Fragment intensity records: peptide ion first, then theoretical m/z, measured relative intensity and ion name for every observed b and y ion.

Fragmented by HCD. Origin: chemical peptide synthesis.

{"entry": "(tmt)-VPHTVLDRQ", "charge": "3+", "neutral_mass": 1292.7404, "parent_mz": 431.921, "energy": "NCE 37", "peakList": [[147.076,300,"y1"],[282.179,2900,"b3++"],[303.178,2300,"y2"],[329.239,9999,"b1"],[332.703,1600,"b4++"],[382.237,100,"b5++"],[418.204,900,"y3"],[426.291,2199,"b2"],[531.289,3601,"y4"],[563.350,800,"b3"],[630.357,2099,"y5"],[731.405,1700,"y6"]]}

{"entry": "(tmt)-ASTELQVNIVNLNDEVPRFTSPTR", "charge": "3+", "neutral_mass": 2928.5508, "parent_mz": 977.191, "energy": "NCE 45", "peakList": [[175.119,2800,"y1"],[276.167,100,"y2"],[301.207,2199,"b1"],[373.219,700,"y3"],[388.239,1600,"b2"],[460.251,700,"y4"],[481.264,400,"y8++"],[489.287,1700,"b3"],[530.799,500,"y9++"],[561.299,700,"y5"],[595.320,600,"y10++"],[618.330,9999,"b4"],[708.367,1000,"y6"],[731.414,4399,"b5"],[766.397,100,"y13++"],[823.418,100,"y14++"],[859.472,5000,"b6"],[929.495,100,"y16++"],[958.541,1100,"b7"],[961.521,100,"y8"],[1072.584,1400,"b8"],[1185.668,200,"b9"],[1189.632,100,"y10"]]}

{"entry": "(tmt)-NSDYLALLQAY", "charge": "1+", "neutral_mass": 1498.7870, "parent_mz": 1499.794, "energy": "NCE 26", "peakList": [[344.213,300,"b1"],[431.245,200,"b2"],[546.272,2099,"b3"],[709.335,1500,"b4"],[822.419,3999,"b5"],[893.457,6801,"b6"],[1006.541,9999,"b7"],[1119.625,9501,"b8"],[1247.683,7099,"b9"],[1318.720,6098,"b10"]]}

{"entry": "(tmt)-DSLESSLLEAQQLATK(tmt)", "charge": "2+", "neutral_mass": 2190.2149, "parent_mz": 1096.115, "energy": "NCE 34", "peakList": [[345.197,6298,"b1"],[376.276,8998,"y1"],[432.229,3601,"b2"],[477.323,9999,"y2"],[545.313,3899,"b3"],[548.361,9999,"y3"],[661.445,5800,"y4"],[674.356,8700,"b4"],[761.388,3899,"b5"],[789.503,4199,"y5"],[848.420,5200,"b6"],[917.562,3999,"y6"],[961.504,6601,"b7"],[988.599,6699,"y7"],[1074.588,7201,"b8"],[1117.641,5097,"y8"],[1203.631,4599,"b9"],[1230.725,3200,"y9"],[1274.668,1899,"b10"],[1343.810,1200,"y10"],[1402.726,1300,"b11"],[1430.842,1000,"y11"],[1517.874,1300,"y12"],[1530.785,900,"b12"],[1643.869,600,"b13"],[1646.916,400,"y13"]]}

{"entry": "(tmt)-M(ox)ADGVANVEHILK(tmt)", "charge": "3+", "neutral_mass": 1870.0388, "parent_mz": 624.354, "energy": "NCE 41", "peakList": [[370.255,1100,"y4++"],[376.276,4699,"y1"],[377.206,400,"b1"],[434.776,100,"y5++"],[448.243,200,"b2"],[489.360,9999,"y2"],[563.270,700,"b3"],[576.851,100,"y8++"],[602.444,4799,"y3"],[620.291,1400,"b4"],[635.308,200,"b10++"],[654.896,100,"y10++"],[719.360,1999,"b5"],[739.503,1999,"y4"],[790.397,1300,"b6"],[868.545,800,"y5"],[904.440,1600,"b7"],[967.614,200,"y6"],[1003.508,300,"b8"],[1132.551,500,"b9"],[1152.694,100,"y8"]]}

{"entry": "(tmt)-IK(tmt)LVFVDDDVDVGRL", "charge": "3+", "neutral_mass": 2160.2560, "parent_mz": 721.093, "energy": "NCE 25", "peakList": [[132.102,200,"y1"],[343.254,700,"b1"],[407.302,1100,"b3++"],[444.293,5698,"y4"],[456.836,4899,"b4++"],[530.370,1899,"b5++"],[559.320,300,"y5"],[579.904,2099,"b6++"],[637.418,2400,"b7++"],[658.388,2400,"y6"],[694.931,2800,"b8++"],[752.445,4199,"b9++"],[773.415,1100,"y7"],[801.979,700,"b10++"],[859.492,9999,"b11++"],[888.442,1200,"y8"],[909.027,800,"b12++"],[910.012,700,"y14++"],[1102.537,600,"y10"],[1249.606,1100,"y11"]]}

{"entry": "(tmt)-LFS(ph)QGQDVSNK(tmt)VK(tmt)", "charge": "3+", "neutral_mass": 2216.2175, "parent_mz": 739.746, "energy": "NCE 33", "peakList": [[343.254,3701,"b1"],[376.276,3000,"y1"],[416.805,700,"y3++"],[473.826,1100,"y4++"],[475.344,1200,"y2"],[490.323,1899,"b2"],[517.342,2099,"y5++"],[566.876,9999,"y6++"],[624.390,1000,"y7++"],[688.419,800,"y8++"],[716.930,1600,"y9++"],[780.959,1200,"y10++"],[864.458,100,"y11++"],[921.482,200,"b12++"],[937.992,100,"y12++"],[970.460,100,"b6"],[1033.677,300,"y5"],[1085.487,300,"b7"]]}

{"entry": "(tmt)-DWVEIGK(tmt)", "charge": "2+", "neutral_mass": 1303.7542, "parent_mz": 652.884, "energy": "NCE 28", "peakList": [[345.197,9999,"b1"],[376.276,1400,"y1"],[433.297,7597,"y2"],[531.276,5000,"b2"],[546.381,6298,"y3"],[630.345,6298,"b3"],[675.424,8500,"y4"],[759.387,6201,"b4"],[774.492,3999,"y5"],[872.472,3601,"b5"],[929.493,900,"b6"],[960.572,4699,"y6"]]}

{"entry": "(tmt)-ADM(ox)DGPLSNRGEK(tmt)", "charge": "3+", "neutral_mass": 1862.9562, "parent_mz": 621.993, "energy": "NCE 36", "peakList": [[301.207,400,"b1"],[359.724,100,"y4++"],[376.276,600,"y1"],[416.234,1300,"b2"],[416.746,300,"y5++"],[460.262,200,"y6++"],[505.318,100,"y2"],[562.340,1200,"y3"],[565.330,400,"y8++"],[593.841,9999,"y9++"],[651.354,400,"y10++"],[678.297,1100,"b4"],[724.872,300,"y11++"],[735.318,500,"b5"],[782.385,100,"y12++"],[945.455,100,"b7"]]}

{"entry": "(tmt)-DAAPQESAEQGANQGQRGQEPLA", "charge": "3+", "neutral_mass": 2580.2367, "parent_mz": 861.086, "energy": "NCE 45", "peakList": [[203.139,800,"y2"],[300.192,1300,"y3"],[345.197,2600,"b1"],[416.234,4199,"b2"],[487.271,9999,"b3"],[584.324,400,"b4"],[712.383,1600,"b5"],[770.416,200,"y7"],[841.425,700,"b6"],[928.457,400,"b7"],[955.496,300,"y9"],[999.494,300,"b8"],[1128.537,300,"b9"],[1197.597,200,"y11"],[1325.656,200,"y13"]]}

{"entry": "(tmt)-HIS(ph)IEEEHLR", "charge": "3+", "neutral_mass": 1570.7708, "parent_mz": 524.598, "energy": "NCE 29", "peakList": [[175.119,3798,"y1"],[184.118,600,"b1++"],[213.135,2500,"y3++"],[240.660,400,"b2++"],[277.656,1600,"y4++"],[288.203,2900,"y2"],[324.159,1400,"b3++"],[342.177,2300,"y5++"],[367.229,8197,"b1"],[406.698,1899,"y6++"],[425.262,6298,"y3"],[445.223,1700,"b5++"],[463.241,1999,"y7++"],[509.744,500,"b6++"],[554.305,7499,"y4"],[642.795,400,"b8++"],[683.347,9999,"y5"],[812.390,7597,"y6"],[889.438,300,"b5"],[925.474,600,"y7"]]}

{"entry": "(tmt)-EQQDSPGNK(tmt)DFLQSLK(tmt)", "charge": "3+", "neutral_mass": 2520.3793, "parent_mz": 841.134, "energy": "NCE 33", "peakList": [[245.184,200,"y2++"],[359.213,3000,"b1"],[376.276,4199,"y1"],[487.271,1700,"b2"],[489.360,1600,"y2"],[576.392,3401,"y3"],[615.330,1500,"b3"],[704.450,2700,"y4"],[718.948,700,"y8++"],[721.886,1200,"b9++"],[730.357,9999,"b4"],[775.969,700,"y9++"],[779.399,7900,"b10++"],[804.480,700,"y10++"],[817.389,2500,"b5"],[817.534,1400,"y5"],[853.006,3601,"y11++"],[896.522,8300,"y12++"],[909.475,1899,"b12++"],[954.036,700,"y13++"],[964.603,3601,"y6"],[973.505,2099,"b13++"],[1017.021,800,"b14++"],[1018.065,900,"y14++"],[1073.563,1700,"b15++"],[1079.630,1100,"y7"],[1085.506,300,"b8"]]}

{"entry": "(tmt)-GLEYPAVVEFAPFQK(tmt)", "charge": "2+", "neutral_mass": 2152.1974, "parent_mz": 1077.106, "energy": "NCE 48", "peakList": [[287.192,6801,"b1"],[376.276,1999,"y1"],[400.276,5800,"b2"],[504.334,1200,"y2"],[529.318,9999,"b3"],[651.403,500,"y3"],[692.382,3501,"b4"],[748.456,1500,"y4"],[789.434,900,"b5"],[819.493,300,"y5"],[860.472,1899,"b6"],[959.540,900,"b7"],[1058.608,200,"b8"],[1187.651,100,"b9"]]}

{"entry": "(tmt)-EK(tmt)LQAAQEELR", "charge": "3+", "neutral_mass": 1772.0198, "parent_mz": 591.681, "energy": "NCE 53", "peakList": [[175.119,9999,"y1"],[288.203,6699,"y2"],[358.739,2400,"b2++"],[359.213,3601,"b1"],[415.281,2300,"b3++"],[417.246,1100,"y3"],[479.310,6000,"b4++"],[514.829,2400,"b5++"],[546.288,400,"y4"],[550.347,800,"b6++"],[614.377,300,"b7++"],[674.347,100,"y5"],[716.471,400,"b2"],[745.384,400,"y6"],[816.421,400,"y7"],[829.555,200,"b3"],[944.480,200,"y8"],[957.613,200,"b4"],[1028.651,100,"b5"],[1057.564,200,"y9"]]}